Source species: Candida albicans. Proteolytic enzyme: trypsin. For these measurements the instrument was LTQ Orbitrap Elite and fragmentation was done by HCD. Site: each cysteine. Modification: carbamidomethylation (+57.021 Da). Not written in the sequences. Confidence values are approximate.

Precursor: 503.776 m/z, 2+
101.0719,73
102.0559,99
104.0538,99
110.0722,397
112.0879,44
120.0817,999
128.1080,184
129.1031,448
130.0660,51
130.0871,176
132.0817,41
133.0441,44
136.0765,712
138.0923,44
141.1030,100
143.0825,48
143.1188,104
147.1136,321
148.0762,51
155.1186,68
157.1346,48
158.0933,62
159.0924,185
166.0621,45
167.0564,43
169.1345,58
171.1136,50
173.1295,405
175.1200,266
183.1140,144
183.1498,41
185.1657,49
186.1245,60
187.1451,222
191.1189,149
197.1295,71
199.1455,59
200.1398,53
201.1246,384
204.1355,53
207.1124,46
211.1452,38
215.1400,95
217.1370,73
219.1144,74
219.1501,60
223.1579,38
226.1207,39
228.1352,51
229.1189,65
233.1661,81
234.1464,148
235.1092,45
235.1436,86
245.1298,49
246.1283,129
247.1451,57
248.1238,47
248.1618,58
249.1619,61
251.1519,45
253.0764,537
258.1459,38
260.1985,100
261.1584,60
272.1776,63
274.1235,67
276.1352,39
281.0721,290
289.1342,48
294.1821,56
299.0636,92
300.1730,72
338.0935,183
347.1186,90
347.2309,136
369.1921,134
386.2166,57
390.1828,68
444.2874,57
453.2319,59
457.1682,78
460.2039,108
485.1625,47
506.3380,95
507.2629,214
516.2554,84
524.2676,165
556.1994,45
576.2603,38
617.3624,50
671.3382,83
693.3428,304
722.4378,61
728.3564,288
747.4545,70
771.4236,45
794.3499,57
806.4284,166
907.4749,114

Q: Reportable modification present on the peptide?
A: No, nothing to report.

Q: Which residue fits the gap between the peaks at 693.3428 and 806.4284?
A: They sit 113.0856 apart, and that matches leucine or isoleucine (L/I) (residue mass 113.0841).

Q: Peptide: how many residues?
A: The peptide has 8 residues.

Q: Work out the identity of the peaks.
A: 147.1136 y1, 234.1464 y2, 347.2309 y3, 507.2629 y4, 693.3428 y5, 806.4284 y6, 907.4749 y7, 201.1246 b2, 129.1031 y1-H2O, 130.0871 y1-NH3, 245.1298 y4-H2O^2, 183.1140 b2-H2O, 173.1295 a2, 460.2039 int(IWC), 133.0441 imm. C(cam), 159.0924 imm. W

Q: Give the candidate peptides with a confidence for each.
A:
* VTIWCLSK (almost certain)

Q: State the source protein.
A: Acyl-CoA desaturase (OLE1, Q5A747), residues 337 to 344.

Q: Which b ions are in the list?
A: b2.

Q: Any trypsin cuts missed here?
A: None.